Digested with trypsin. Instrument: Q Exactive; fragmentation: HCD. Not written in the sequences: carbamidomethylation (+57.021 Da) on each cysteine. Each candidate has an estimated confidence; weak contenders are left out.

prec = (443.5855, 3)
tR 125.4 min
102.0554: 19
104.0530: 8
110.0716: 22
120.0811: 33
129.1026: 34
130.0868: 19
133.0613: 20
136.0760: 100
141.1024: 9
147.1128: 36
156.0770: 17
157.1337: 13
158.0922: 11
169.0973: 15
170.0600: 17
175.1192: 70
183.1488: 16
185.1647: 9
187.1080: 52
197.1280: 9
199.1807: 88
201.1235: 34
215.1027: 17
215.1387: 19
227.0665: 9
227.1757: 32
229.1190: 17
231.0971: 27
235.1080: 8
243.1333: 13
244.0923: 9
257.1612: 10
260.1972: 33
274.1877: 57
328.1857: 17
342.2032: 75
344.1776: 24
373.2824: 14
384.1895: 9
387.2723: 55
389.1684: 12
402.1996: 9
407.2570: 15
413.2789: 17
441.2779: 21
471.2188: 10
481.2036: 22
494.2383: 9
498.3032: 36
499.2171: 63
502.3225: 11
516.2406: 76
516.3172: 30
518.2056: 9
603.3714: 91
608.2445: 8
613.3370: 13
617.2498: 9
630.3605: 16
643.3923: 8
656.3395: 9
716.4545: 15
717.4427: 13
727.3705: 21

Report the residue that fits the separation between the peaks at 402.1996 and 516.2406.
A residue mass of 114.0429, that of asparagine (N), matches the observed gap of 114.0410.

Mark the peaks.
y1+ +K 147.1128, y2+ +L 260.1972, y3+ +I 373.2824, y4+ +E 502.3225, y5+ +T 603.3714, y6+ +L 716.4545, y7++ +P 407.2570, b4+ 402.1996, b5+ +N 516.2406, y1-H2O+ 129.1026, y1-NH3+ 130.0868, b4-H2O+ 384.1895, b5-NH3+ 499.2171, immonium E 102.0554

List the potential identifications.
KADSNPLTEILK (0.99)

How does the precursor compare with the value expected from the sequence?
m/z (calc) = 443.5855; error = 0.0 ppm.

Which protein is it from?
Splicing factor 45 (RBM17, A0A8V0XUL9, Gallus gallus), residues 291 to 302.